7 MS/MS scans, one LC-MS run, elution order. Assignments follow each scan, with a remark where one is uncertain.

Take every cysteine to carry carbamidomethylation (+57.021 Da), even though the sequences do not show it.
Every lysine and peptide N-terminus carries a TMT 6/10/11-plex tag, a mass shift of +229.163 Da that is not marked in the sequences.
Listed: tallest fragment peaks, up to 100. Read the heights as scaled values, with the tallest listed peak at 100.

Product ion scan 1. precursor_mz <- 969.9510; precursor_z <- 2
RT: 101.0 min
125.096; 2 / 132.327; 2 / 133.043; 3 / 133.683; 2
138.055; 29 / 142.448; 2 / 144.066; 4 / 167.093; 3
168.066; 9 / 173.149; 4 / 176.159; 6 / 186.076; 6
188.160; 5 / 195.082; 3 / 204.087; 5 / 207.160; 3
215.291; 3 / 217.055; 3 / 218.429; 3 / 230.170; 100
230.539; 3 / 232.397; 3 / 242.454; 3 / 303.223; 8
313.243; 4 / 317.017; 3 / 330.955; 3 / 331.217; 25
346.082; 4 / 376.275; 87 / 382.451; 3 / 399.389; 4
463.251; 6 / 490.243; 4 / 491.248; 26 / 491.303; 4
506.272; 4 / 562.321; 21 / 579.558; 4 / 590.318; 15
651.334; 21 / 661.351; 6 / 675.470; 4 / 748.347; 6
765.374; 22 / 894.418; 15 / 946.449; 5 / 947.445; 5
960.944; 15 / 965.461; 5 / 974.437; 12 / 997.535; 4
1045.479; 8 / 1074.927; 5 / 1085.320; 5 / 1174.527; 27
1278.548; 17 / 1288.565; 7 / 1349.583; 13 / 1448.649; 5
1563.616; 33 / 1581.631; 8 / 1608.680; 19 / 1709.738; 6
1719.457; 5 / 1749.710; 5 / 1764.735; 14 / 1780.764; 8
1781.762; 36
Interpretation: TCVAD(-h2o)ESAENCDK (0.35); alternatively TCVADE(-h2o)SAENCDK (0.25); alternatively TCVADES(-h2o)AENCDK (0.25)
The peaks do not settle the modification site.
Observed mass: 1937.887 Da
Fragment assignments for the leading candidate: 230.170 [tag ion], 376.275 [y1], 1563.616 [b12], 1174.527 [b9], 491.248 [b2], 331.217 [b1], 765.374 [y4], 562.321 [a3], 651.334 [y3], 1608.680 [y12], 1278.548 [y9], 894.418 [y5], 590.318 [b3], 960.944 [precursor-H2O^2], 1349.583 [y10], 974.437 [b7], 1045.479 [b8], 303.223 [a1], 1288.565 [b10], 463.251 [a2], 661.351 [b4], 748.347 [y4-NH3], 1448.649 [y11], 965.461 [y6], 947.445 [y6-H2O], 946.449 [a7], 491.303 [y2], 133.043 [imm C(cam)]

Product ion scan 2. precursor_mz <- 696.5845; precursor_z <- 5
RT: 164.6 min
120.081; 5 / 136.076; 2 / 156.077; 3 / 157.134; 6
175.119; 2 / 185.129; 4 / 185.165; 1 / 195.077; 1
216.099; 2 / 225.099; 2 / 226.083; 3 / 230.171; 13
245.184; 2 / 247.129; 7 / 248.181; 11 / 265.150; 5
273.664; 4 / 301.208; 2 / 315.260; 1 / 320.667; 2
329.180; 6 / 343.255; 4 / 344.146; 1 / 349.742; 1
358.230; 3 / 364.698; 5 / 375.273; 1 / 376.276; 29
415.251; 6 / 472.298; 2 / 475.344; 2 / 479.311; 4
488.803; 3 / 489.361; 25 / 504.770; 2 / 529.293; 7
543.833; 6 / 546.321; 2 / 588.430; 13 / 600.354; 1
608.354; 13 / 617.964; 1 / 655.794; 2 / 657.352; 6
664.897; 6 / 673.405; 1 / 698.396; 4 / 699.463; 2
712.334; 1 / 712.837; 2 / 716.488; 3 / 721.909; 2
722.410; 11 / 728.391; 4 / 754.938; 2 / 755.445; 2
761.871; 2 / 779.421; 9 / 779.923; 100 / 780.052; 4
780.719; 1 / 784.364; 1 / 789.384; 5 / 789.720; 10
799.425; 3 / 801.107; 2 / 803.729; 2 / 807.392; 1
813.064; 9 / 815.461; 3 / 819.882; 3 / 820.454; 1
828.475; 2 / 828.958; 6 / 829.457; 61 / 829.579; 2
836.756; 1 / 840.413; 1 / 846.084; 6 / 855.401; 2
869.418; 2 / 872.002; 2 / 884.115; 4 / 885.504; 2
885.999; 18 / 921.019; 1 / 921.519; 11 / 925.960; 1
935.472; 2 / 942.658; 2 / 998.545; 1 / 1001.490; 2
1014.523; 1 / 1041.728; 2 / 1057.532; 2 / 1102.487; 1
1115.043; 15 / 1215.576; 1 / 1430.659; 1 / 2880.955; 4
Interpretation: AGGNQAASQLEEAGRAEMLDHAVLLQVIK at M+1 (0.99)
Matched intensity: 31%
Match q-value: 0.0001
Observed mass: 3477.886 Da (M+1 peak)
Stretches of unproven order: S8-Q9, L10-E17, M18-L19
Fragment assignments: 376.276 [y1], 489.361 [y2], 1115.043 [b20^2], 588.430 [y3], 230.171 [tag ion], 789.720 [b21^3 M+1], 813.064 [b22^3], 529.293 [b4], 657.352 [b5], 415.251 [b3], 329.180 [int(SQL)], 846.084 [b23^3], 789.384 [b21^3], 728.391 [b6], 799.425 [b7], 716.488 [y4], 358.230 [b2], 301.208 [b1], 829.579 [y5], 942.658 [y6], 699.463 [y4-NH3], 245.184 [y2^2], 1057.532 [b19^2], 935.472 [b17^2], 1041.728 [y7], 1014.523 [b9]

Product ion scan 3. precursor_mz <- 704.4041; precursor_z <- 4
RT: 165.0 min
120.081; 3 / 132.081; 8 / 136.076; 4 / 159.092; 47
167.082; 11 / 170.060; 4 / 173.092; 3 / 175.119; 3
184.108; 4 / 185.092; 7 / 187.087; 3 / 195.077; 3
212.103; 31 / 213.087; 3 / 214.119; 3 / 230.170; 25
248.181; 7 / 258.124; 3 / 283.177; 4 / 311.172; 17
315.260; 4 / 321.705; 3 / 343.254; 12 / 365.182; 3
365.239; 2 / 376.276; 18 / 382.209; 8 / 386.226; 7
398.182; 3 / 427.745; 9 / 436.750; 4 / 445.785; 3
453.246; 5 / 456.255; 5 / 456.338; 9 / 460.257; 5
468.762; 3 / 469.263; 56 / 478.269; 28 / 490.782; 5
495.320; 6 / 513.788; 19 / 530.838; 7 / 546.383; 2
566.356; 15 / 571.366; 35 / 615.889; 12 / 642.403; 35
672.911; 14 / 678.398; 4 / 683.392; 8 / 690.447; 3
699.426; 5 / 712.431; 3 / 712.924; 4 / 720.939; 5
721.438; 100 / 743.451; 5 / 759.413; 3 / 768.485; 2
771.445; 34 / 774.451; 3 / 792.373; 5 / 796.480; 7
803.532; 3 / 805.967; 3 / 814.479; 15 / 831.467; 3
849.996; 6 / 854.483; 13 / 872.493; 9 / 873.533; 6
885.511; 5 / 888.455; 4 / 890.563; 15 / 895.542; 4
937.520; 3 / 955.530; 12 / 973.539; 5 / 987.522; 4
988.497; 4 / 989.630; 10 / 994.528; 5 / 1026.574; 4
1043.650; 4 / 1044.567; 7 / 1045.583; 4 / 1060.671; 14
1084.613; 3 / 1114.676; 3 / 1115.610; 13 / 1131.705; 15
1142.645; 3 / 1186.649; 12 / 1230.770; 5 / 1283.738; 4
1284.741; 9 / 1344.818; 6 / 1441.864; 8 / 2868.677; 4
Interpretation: LIDAETTAAAWPNVAAVSITGRK at M+1 (0.99)
Matched intensity: 67%
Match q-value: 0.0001
Observed mass: 2813.587 Da (M+1 peak)
Stretches of unproven order: T20-R22
Fragment assignments: 721.438 [y12^2], 159.092 [imm W], 571.366 [b3], 642.403 [b4], 771.445 [b5], 212.103 [int(PN)], 230.170 [tag ion], 376.276 [y1], 311.172 [int(PNV)], 890.563 [y6], 1131.705 [y9], 814.479 [y13^2], 566.356 [y9^2], 672.911 [y11^2], 1060.671 [y8], 1115.610 [b9], 854.483 [b6-H2O], 1186.649 [b10], 955.530 [b7-H2O], 615.889 [y10^2], 343.254 [b1], 989.630 [y7], 456.338 [b2], 872.493 [b6], 1441.864 [y12], 382.209 [int(PNVA)], 530.838 [y8^2], 849.996 [y14^2], 873.533 [y6-NH3], 1344.818 [y11], 495.320 [y7^2], 973.539 [b7], 453.246 [int(PNVAA)], 743.451 [a5], 1230.770 [y10], 885.511 [y15^2], 1026.574 [b8-H2O], 712.924 [y12-NH3^2], 1043.650 [y8-NH3], 184.108 [int(PN-CO)], 315.260 [a1], 803.532 [y5], 805.967 [y13-NH3^2], 258.124 [int(AW)], 398.182 [int(WPN)], 1114.676 [y9-NH3], 690.447 [y4], 214.119 [int(NV)], 173.092 [int(TA)], 445.785 [y6^2], 712.431 [y12-H2O^2]

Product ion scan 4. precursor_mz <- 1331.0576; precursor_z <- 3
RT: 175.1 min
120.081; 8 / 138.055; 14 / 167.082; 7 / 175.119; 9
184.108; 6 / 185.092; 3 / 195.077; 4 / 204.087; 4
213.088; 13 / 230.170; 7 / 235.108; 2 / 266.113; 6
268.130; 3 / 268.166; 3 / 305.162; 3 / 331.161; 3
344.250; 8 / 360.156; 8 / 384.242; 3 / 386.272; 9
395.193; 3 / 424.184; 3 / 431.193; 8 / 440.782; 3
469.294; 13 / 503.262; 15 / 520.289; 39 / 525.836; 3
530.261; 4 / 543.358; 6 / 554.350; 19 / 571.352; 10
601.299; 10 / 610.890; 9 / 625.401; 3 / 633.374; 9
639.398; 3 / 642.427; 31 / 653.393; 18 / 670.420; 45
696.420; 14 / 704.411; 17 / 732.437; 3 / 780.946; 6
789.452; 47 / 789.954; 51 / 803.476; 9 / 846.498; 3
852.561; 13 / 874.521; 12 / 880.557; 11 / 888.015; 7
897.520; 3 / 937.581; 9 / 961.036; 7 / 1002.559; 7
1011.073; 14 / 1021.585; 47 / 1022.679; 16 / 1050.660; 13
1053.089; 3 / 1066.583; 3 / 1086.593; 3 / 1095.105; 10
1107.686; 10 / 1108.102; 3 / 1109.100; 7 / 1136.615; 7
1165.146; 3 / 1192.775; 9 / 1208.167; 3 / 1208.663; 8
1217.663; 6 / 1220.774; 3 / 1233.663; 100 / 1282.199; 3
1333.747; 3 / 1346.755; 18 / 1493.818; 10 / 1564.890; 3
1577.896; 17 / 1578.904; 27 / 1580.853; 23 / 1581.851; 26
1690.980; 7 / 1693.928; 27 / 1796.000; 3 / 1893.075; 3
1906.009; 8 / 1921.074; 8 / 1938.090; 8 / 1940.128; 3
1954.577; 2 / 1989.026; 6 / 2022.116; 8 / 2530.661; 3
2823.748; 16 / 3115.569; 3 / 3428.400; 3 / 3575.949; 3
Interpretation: RGGAVPIGIGIGNADITEM(ox)QTISFIPDFAVAIPTFR at M+1 (0.98)
Matched intensity: 80%
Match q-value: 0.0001
Observed mass: 3990.151 Da (M+1 peak)
Stretches of unproven order: G2-A4, A14-D15, T17-E18, M19-T21, P33-F35
Fragment assignments: 1233.663 [y11], 789.954 [b15^2 M+1], 1021.585 [y9], 789.452 [b15^2], 670.420 [b5], 520.289 [y4], 642.427 [a5], 1578.904 [b15 M+1], 1693.928 [y15], 1581.851 [y14 M+1], 1580.853 [y14], 554.350 [b10^2], 653.393 [b5-NH3], 1346.755 [y12], 1577.896 [b15], 704.411 [y6], 503.262 [y4-NH3], 696.420 [b13^2], 1050.660 [b9], 213.088 [int(PD)], 469.294 [b8^2], 852.561 [a7], 874.521 [y8], 880.557 [b7], 571.352 [b4], 1107.686 [b10], 1493.818 [y13], 601.299 [int(PDFAVA)], 610.890 [b11^2], 937.581 [b8], 803.476 [y7], 175.119 [y1], 1192.775 [a11], 386.272 [b1], 633.374 [y5], 431.193 [int(PDFA)], 360.156 [int(PDF)], 120.081 [imm F], 1921.074 [b18], 1906.009 [y17-NH3], 888.015 [b17-NH3^2], 1690.980 [b16], 230.170 [tag ion], 961.036 [b18^2], 1136.615 [y10], 543.358 [a4], 780.946 [b15-NH3^2], 530.261 [int(PDFAV)], 525.836 [b9^2], 639.398 [b12^2], 305.162 [y2-NH3], 440.782 [b7^2], 185.092 [int(PD-CO)], 268.166 [int(AVP)], 384.242 [b6^2], 1220.774 [b11], 1893.075 [a18], 235.108 [int(SF)]

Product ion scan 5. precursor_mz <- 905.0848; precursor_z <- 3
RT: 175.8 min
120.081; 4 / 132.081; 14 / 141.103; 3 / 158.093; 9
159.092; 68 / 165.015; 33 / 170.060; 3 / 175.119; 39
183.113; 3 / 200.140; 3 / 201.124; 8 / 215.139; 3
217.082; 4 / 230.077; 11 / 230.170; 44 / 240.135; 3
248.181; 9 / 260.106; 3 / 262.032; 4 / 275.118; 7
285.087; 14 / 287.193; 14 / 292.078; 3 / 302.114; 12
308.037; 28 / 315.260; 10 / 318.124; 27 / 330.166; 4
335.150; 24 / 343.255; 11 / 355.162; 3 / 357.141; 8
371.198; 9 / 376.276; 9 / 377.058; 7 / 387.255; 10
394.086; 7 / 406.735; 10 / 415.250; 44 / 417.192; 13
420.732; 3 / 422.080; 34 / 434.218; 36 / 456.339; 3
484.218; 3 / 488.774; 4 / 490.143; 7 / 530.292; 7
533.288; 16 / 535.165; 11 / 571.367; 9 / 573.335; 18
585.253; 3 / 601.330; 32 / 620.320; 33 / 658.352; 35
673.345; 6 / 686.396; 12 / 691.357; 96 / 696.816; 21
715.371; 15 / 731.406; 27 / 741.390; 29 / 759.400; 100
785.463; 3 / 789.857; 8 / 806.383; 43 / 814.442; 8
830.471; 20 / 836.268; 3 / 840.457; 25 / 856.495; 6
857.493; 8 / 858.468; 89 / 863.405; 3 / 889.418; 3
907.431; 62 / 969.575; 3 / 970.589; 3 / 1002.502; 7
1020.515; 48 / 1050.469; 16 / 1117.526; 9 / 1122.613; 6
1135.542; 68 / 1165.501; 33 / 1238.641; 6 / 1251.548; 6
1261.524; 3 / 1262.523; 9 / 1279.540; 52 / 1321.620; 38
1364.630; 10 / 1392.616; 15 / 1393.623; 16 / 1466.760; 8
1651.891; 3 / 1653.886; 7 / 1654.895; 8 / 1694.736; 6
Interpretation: no peptide assigned
Observed mass: 2712.233 Da

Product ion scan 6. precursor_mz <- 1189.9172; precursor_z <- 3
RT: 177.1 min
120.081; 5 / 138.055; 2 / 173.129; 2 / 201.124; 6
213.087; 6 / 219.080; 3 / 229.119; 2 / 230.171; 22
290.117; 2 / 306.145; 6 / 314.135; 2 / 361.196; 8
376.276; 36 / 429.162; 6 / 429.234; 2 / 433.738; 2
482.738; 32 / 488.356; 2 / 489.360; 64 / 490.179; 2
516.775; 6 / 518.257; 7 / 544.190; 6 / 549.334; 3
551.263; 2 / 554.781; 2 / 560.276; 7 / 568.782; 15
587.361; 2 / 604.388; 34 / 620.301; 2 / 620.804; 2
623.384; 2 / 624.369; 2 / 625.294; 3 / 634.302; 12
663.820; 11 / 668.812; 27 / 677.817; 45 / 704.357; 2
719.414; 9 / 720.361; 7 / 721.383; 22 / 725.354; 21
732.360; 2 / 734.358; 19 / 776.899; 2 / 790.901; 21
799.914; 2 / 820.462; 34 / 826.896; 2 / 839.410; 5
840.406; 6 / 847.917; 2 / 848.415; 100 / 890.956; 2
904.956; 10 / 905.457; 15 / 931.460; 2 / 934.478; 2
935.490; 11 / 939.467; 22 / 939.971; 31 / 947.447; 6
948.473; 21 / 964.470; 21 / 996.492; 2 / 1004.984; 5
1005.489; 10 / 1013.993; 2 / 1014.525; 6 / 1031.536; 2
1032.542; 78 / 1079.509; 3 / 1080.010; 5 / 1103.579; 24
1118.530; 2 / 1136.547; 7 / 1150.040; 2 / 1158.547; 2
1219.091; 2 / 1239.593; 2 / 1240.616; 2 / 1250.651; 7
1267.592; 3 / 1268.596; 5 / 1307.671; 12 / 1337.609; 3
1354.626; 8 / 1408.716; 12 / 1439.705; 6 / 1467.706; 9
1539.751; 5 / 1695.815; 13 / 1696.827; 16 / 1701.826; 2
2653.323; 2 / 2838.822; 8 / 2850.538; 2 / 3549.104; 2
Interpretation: YRGDQDATMSILDISMMTGFAPDTDDLK at M+2 (0.99)
Matched intensity: 91%
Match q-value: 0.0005
Observed mass: 3566.730 Da (M+2 peak)
Stretches of unproven order: Y1-R2, G3-D4, Q5-D6
Fragment assignments: 848.415 [b13^2], 1032.542 [y7], 489.360 [y2], 677.817 [b10^2], 376.276 [y1], 820.462 [y5], 604.388 [y3], 482.738 [b6^2], 939.971 [b15-H2O^2 M+1], 668.812 [b10-H2O^2], 1103.579 [y8], 230.171 [tag ion], 721.383 [b4], 939.467 [b15-H2O^2], 725.354 [b11-H2O^2], 964.470 [b6], 948.473 [b15^2], 790.901 [b12^2], 734.358 [b11^2], 1696.827 [b13 M+1], 905.457 [b14^2 M+1], 568.782 [b8^2], 1695.815 [b13], 634.302 [b9^2], 1307.671 [y10], 1408.716 [y11], 935.490 [y6], 1005.489 [b16-NH3^2], 904.956 [b14^2], 719.414 [y4], 1467.706 [b11], 361.196 [b4^2], 1354.626 [b10], 518.257 [b7^2], 1250.651 [y9], 1136.547 [b8], 213.087 [int(PD)], 544.190 [int(PDTDD)], 429.162 [int(PDTD)], 947.447 [b6-NH3], 306.145 [int(TGF)], 516.775 [y7^2], 201.124 [int(SI)], 1014.525 [y7-H2O], 1080.010 [b17^2 M+1], 120.081 [imm F], 1539.751 [y12], 839.410 [b13-H2O^2], 1004.984 [b16-H2O^2], 1268.596 [b9 M+1], 625.294 [b9-H2O^2], 1337.609 [b10-NH3], 1267.592 [b9], 219.080 [int(MS)], 1079.509 [b17^2], 549.334 [b2], 1239.593 [a9], 173.129 [int(SI-CO)], 1150.040 [b19-NH3^2], 1158.547 [b19^2], 229.119 [int(LD)], 587.361 [y3-NH3], 314.135 [int(PDT)], 704.357 [b4-NH3], 826.896 [y13-H2O^2], 429.234 [int(SILD)], 1013.993 [b16^2], 290.117 [int(MTG)]

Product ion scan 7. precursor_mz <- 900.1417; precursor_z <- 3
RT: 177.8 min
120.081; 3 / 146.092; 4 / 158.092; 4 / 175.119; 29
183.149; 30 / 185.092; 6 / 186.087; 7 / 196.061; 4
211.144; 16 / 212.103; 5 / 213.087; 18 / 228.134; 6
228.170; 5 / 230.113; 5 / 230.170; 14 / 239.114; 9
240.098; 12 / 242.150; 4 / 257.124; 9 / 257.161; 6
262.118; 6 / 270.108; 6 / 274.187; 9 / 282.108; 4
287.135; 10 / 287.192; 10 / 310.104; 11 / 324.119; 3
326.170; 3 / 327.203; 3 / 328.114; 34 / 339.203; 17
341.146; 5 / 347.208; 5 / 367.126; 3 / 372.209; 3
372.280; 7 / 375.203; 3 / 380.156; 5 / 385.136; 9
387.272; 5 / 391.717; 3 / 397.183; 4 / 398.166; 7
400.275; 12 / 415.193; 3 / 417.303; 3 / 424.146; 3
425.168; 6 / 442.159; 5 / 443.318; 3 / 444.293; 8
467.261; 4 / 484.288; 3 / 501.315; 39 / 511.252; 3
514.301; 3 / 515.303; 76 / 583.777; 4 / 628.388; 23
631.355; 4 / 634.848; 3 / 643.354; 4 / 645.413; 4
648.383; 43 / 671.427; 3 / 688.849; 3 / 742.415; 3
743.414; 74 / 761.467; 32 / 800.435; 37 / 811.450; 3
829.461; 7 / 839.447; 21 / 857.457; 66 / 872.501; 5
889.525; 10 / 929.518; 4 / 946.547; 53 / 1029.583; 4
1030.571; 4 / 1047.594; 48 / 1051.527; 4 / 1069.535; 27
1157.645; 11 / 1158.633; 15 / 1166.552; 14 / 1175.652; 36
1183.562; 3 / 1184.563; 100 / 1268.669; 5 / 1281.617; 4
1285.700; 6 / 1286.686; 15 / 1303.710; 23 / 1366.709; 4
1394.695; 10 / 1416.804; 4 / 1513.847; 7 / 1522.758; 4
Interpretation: GLDLN(deam)GGPDDPLQQTGQLFGGLVR at M+1 (0.90)
Matched intensity: 89%
Observed mass: 2697.403 Da (M+1 peak)
Stretches of unproven order: P8-D9
Fragment assignments: 1184.563 [b10], 515.303 [b3], 743.414 [b5], 857.457 [b7], 946.547 [y9], 1047.594 [y10], 648.383 [y6], 501.315 [y5], 800.435 [b6], 1175.652 [y11], 328.114 [int(PDD)], 761.467 [y7], 183.149 [int(PL-CO)], 175.119 [y1], 1069.535 [b9], 1303.710 [y12], 628.388 [b4], 839.447 [b7-H2O], 213.087 [int(PD)], 339.203 [int(PLQ)], 211.144 [int(PL)], 1286.686 [y12-NH3], 1158.633 [y11-NH3], 230.170 [tag ion], 1166.552 [b10-H2O], 400.275 [b2], 1157.645 [y11-H2O], 287.135 [int(QTG)], 1394.695 [b12], 287.192 [b1], 889.525 [y8], 385.136 [int(GPDD)], 257.124 [int(QQ)], 274.187 [y2], 444.293 [y4], 186.087 [int(GQ)], 1513.847 [y14], 829.461 [a7], 372.280 [a2], 257.161 [y2-NH3], 228.134 [int(GGL)], 185.092 [int(PD-CO)], 270.108 [int(GPD)], 425.168 [int(PDDP)], 1285.700 [y12-H2O], 262.118 [int(FGG)], 212.103 [int(GGP)], 872.501 [y8-NH3], 230.113 [int(QT)], 387.272 [y3], 1281.617 [b11], 242.150 [int(LQ)], 1366.709 [a12], 631.355 [y6-NH3], 467.261 [int(PLQQ)], 1416.804 [y13], 643.354 [y12-H2O^2], 1051.527 [b9-H2O], 158.092 [y1-NH3], 1522.758 [b13], 1029.583 [y10-H2O], 929.518 [y9-NH3], 1030.571 [y10-NH3], 375.203 [int(LFGG)], 327.203 [int(GGLV)], 484.288 [y5-NH3], 415.193 [int(QQTG)], 120.081 [imm F], 326.170 [int(DPL)]

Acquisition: The biological material was derived from Homo sapiens. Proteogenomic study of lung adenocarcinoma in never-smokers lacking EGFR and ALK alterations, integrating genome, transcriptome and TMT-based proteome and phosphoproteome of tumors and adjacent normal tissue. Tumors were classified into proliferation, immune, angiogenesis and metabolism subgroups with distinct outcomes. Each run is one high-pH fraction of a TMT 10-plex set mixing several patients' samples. Cryo-pulverized tissue lysed in 8 M urea, reduced, alkylated, LysC/trypsin digested, TMT 10-plex labelled, high-pH reversed-phase fractionated (24 fractions), nanoLC C18 50 cm, 180 min gradient, Q Exactive DDA HCD. Recorded for this sample: material: lung tissue; clinical group: never-smoker lung adenocarcinoma without EGFR or ALK alteration; extract: tryptic peptides, high-pH reversed-phase fraction, global proteome; fraction: 18. The peptides come from proteins digested with trypsin. Recorded with HCD fragmentation (instrument: Q Exactive).